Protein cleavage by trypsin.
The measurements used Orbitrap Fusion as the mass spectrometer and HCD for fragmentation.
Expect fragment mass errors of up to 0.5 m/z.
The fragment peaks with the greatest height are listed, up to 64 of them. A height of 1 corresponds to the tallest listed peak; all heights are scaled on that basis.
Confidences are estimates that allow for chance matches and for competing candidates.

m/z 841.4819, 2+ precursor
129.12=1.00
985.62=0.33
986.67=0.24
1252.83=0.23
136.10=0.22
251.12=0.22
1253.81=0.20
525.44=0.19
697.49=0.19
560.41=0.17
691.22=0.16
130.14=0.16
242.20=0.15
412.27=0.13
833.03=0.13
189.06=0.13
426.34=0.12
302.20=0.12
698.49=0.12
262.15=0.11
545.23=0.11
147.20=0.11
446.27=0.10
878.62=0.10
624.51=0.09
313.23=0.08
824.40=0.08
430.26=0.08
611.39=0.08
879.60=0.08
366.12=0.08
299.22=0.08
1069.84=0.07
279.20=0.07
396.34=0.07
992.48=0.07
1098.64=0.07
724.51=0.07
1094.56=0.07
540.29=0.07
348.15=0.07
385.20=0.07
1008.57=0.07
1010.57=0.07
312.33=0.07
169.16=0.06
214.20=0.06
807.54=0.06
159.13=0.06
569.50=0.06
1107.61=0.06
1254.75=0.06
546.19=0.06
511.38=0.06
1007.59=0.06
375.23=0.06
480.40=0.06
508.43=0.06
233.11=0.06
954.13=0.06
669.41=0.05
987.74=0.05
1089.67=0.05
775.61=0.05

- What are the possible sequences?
  MGLKPGIPLTEVAIDK [0.99]

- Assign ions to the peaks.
  129.12,y1-H2O+
147.20,y1+
189.06,b2+
262.15,y2+
302.20,b3+
375.23,y3+
412.27,b4-H2O+
430.26,b4+
446.27,y4+
545.23,y5+
669.41,a7+
691.22,y13++
697.49,b7+
985.62,y9+
986.67,y9+ iso1
1008.57,b10+
1098.64,y10+
1252.83,y12+
1253.81,y12+ iso1